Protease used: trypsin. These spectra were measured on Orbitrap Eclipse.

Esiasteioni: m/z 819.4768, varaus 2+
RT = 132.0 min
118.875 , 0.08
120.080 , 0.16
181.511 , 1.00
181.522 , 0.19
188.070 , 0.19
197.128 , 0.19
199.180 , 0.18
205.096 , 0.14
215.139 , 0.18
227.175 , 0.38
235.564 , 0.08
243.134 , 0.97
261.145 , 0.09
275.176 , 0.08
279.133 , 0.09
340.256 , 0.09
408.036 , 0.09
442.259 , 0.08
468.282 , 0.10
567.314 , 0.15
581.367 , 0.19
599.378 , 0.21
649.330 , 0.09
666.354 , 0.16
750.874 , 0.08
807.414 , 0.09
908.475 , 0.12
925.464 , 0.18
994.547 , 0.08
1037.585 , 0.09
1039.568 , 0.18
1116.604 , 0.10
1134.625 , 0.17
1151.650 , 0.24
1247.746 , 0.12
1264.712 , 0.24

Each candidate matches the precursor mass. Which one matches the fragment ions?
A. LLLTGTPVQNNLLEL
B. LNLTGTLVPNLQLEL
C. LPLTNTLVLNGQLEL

Choose A, LLLTGTPVQNNLLEL.

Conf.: confident, 99%
Matched peaks: 243.134 y2-H2O, 227.175 b2, 1264.712 b12, 1151.650 b11, 599.378 b6, 581.367 b6-H2O, 197.128 PV internal, 215.139 LT internal, 1039.568 y9, 199.180 a2, 1134.625 b11-NH3, 666.354 PVQNNL internal, 340.256 b3, 1037.585 b10, 261.145 y2